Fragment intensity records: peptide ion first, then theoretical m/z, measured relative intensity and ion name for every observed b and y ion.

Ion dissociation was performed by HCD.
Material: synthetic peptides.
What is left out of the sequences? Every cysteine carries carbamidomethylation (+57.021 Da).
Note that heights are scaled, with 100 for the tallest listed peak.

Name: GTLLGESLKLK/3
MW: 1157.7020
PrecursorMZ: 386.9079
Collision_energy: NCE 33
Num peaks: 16
147.1128 28 y1
159.0764 56 b2
251.1916 1 y4++
260.1969 30 y2
272.1605 4 b3
294.7076 9 y5++
359.2289 3 y6++
387.7396 27 y7++
388.2918 35 y3
444.2816 17 y8++
500.8237 1 y9++
501.3759 17 y4
588.4079 64 y5
717.4505 18 y6
774.4720 100 y7
887.5560 14 y8

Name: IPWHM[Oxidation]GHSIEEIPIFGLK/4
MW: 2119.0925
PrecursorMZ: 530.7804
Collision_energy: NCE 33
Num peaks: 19
147.1128 26 y1
159.1128 2 y3++
211.1441 25 b2
260.1969 7 y2
317.2183 21 y3
337.7154 59 y6++
397.2234 2 b3
402.1905 2 b10+++
438.2027 2 b7++
464.2867 57 y4
481.7187 18 b8++
515.2502 3 b13+++
538.2607 9 b9++
577.3708 27 y5
602.7820 47 b10++
667.3033 90 b11++
674.4236 100 y6
723.8453 6 b12++
875.3981 6 b7

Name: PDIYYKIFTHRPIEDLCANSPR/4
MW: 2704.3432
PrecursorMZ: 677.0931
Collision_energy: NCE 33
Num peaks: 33
175.1190 18 y1
213.0870 85 b2
272.1717 16 y2
326.1711 45 b3
352.6609 13 y6++
359.2037 27 y3
447.2420 7 b7++
473.2467 67 y4
489.2344 21 b4
544.2838 100 y5
630.3246 29 b15+++
636.3061 7 y11++
652.2977 16 b5
685.3582 19 y17+++
704.3145 79 y6
714.3566 13 y12++
739.7126 9 y18+++
780.3926 9 b6
782.8861 35 y13++
794.0671 17 y19+++
817.3985 31 y7
831.7618 25 y20+++
833.4099 43 y14++
870.1041 38 y21+++
887.4698 14 b14++
893.4767 14 b7
906.9442 87 y15++
944.9832 49 b15++
963.4861 47 y16++
1001.5253 19 b16++
1027.5337 19 y17++
1109.0653 9 y18++
1271.6049 9 y11

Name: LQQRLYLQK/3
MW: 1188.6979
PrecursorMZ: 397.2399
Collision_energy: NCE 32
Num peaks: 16
147.1128 81 y1
242.1499 37 b2
263.6584 10 b4++
275.1714 25 y2
320.2005 2 b5++
370.2085 2 b3
388.2554 23 y3
401.7321 8 b6++
410.7556 6 y6++
474.7849 55 y7++
526.3096 27 b4
538.8142 57 y8++
551.3188 13 y4
639.3937 8 b5
664.4028 6 y5
802.4570 100 b6

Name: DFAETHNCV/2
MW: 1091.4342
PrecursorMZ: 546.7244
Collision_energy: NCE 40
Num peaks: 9
118.0863 14 y1
263.1026 100 b2
278.1169 19 y2
334.1397 15 b3
392.1598 20 y3
529.2188 53 y4
630.2664 31 y5
759.3090 13 y6
830.3461 34 y7

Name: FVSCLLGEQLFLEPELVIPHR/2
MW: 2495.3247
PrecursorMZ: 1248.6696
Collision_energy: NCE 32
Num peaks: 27
175.1190 18 y1
247.1441 10 b2
312.1779 4 y2
334.1761 5 b3
409.2306 100 y3
494.2068 5 b4
522.3147 26 y4
607.2908 11 b5
720.3749 9 b6
734.4672 13 y6
777.3964 3 b7
863.5098 3 y7
906.4390 8 b8
960.5625 97 y8
1034.4976 8 b9
1089.6051 38 y9
1147.5817 9 b10
1202.6892 35 y10
1294.6500 3 b11
1349.7576 47 y11
1407.7341 2 b12
1462.8417 22 y12
1536.7767 3 b13
1590.9003 20 y13
1719.9429 9 y14
1776.9644 33 y15
1890.0483 10 y16

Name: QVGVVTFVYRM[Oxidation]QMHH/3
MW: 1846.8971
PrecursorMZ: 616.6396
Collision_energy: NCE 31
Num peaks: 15
156.0768 100 y1
228.1343 14 b2
285.1557 4 b3
293.1357 6 y2
509.7209 4 y7++
559.2551 9 y8++
632.7893 16 y9++
683.3132 47 y10++
732.8474 62 y11++
782.3816 6 y12++
810.8923 59 y13++
846.9211 6 b14++
860.4265 5 y14++
1018.4346 3 y7
1117.5029 2 y8

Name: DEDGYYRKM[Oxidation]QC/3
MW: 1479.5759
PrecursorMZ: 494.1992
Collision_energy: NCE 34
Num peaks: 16
179.0485 98 y1
245.0768 100 b2
307.1071 15 y2
360.1038 7 b3
369.6729 9 y5++
417.1252 1 b4
451.2046 57 y6++
454.1425 6 y3
532.7363 19 y7++
561.2469 92 y8++
582.2374 4 y4
618.7604 100 y9++
651.7746 3 b10++
683.2817 6 y10++
738.3386 4 y5
901.4019 6 y6

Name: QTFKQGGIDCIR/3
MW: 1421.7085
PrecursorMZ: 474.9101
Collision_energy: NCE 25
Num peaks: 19
175.1190 5 y1
224.6205 2 y3++
230.1135 5 b2
282.1339 11 y4++
288.2030 8 y2
338.6760 4 y5++
448.2337 26 y3
459.7267 1 y8++
488.2484 5 b9++
505.2769 3 b4
523.7742 19 y9++
563.2606 100 y4
597.3084 26 y10++
647.8323 10 y11++
676.3447 11 y5
733.3661 7 y6
747.3784 1 b7
790.3876 16 y7
918.4462 8 y8

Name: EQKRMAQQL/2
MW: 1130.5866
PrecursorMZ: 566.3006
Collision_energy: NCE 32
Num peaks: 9
132.1019 16 y1
260.1605 44 y2
436.7240 24 b7++
500.7533 19 b8++
501.7793 17 y8++
744.3821 32 b6
746.3978 26 y6
872.4407 100 b7
874.4927 75 y7

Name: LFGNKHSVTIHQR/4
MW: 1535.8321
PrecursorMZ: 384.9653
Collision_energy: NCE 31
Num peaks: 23
175.1190 31 y1
220.6219 39 y3++
261.1598 3 b2
277.1639 9 y4++
303.1775 36 y2
326.5140 2 y8+++
327.6877 11 y5++
369.2123 3 y9+++
377.2219 2 y6++
407.2267 3 y10+++
420.7379 11 y7++
426.2338 28 y11+++
440.2365 100 y3
475.2566 35 y12+++
489.2674 42 y8++
553.3149 41 y9++
553.3205 41 y4
610.3364 8 y10++
638.8471 25 y11++
654.3682 71 y5
753.4366 17 y6
840.4686 31 y7
977.5275 7 y8

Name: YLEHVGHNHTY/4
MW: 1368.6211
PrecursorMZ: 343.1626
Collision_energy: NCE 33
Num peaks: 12
182.0812 100 y1
277.1547 6 b2
283.1288 38 y2
322.1510 18 y8+++
364.6592 7 y6++
414.1934 8 y7++
420.1878 16 y3
482.7228 13 y8++
534.2307 13 y4
547.2441 25 y9++
728.3110 30 y6
827.3795 20 y7

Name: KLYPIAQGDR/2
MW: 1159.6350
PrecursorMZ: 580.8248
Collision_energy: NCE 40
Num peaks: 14
175.1190 36 y1
242.1863 9 b2
290.1459 1 y2
330.1772 1 y6++
347.1674 5 y3
378.7036 15 y7++
405.2496 13 b3
460.2352 4 y8++
475.2259 6 y4
546.2631 25 y5
659.3471 15 y6
756.3999 100 y7
919.4632 36 y8
1032.5472 16 y9

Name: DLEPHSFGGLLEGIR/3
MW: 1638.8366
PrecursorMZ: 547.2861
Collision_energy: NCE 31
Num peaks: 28
175.1190 14 y1
229.1183 31 b2
288.2030 3 y2
294.1792 10 y5++
340.1559 1 b6++
345.2245 61 y3
350.7213 1 y6++
358.1609 4 b3
470.7116 2 b9++
474.2671 100 y4
527.2536 1 b10++
587.3511 71 y5
592.2725 5 b5
593.3224 46 y11++
641.8488 28 y12++
679.3046 4 b6
700.4352 5 y6
706.3701 5 y13++
757.4567 8 y7
814.4781 23 y8
826.3730 5 b7
883.3945 3 b8
940.4159 38 b9
961.5466 20 y9
1048.5786 38 y10
1053.5000 31 b10
1166.5841 2 b11
1185.6375 4 y11